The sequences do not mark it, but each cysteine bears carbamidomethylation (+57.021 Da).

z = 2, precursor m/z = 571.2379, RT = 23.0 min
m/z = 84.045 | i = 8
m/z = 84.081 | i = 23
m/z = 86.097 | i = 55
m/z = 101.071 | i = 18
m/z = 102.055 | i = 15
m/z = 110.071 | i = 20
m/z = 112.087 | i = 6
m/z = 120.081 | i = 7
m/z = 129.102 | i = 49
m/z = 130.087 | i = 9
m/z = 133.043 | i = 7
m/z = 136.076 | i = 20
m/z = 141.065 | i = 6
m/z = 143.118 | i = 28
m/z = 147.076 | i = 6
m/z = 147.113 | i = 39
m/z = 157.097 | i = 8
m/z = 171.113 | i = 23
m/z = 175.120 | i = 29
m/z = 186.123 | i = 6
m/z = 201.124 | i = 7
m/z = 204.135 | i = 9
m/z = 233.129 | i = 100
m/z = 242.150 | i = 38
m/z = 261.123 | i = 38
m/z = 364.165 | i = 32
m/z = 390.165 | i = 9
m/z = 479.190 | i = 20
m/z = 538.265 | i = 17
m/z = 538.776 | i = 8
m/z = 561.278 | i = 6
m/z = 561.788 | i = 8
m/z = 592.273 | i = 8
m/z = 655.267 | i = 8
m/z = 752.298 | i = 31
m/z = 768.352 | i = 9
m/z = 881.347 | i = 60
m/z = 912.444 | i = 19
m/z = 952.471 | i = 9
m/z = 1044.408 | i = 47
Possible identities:
1) PYECIDCGK (0.85)
2) PYECLDCGK (0.05)
These differ only by I and L, which have the same mass.
PTMs: only the fixed ones; Theoretical neutral mass: 1140.4580 Da; Mass error: +2.9 ppm; Cleavages seen: 8 of 8; Order not shown by the fragments: none
Ions assigned for the first candidate:
233.129	a2
881.347	y7
86.097	L/I immonium
129.102	y1-H2O
1044.408	y8
147.113	y1
261.123	b2
364.165	y3
752.298	y6
84.081	K-NH3 immonium
136.076	Y immonium
479.190	y4
102.055	E immonium
204.135	y2
130.087	y1-NH3
390.165	b3
592.273	y5
84.045	E-H2O immonium
133.043	C(cam) immonium
186.123	y2-H2O

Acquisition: Derived from Homo sapiens. The sample: strain: U2OS; treatment: untreated; time: 0 h; extract: His10-SUMO-2 conjugate purification (denaturing). Enzymatic digestion was performed using trypsin. The fragmentation method was HCD.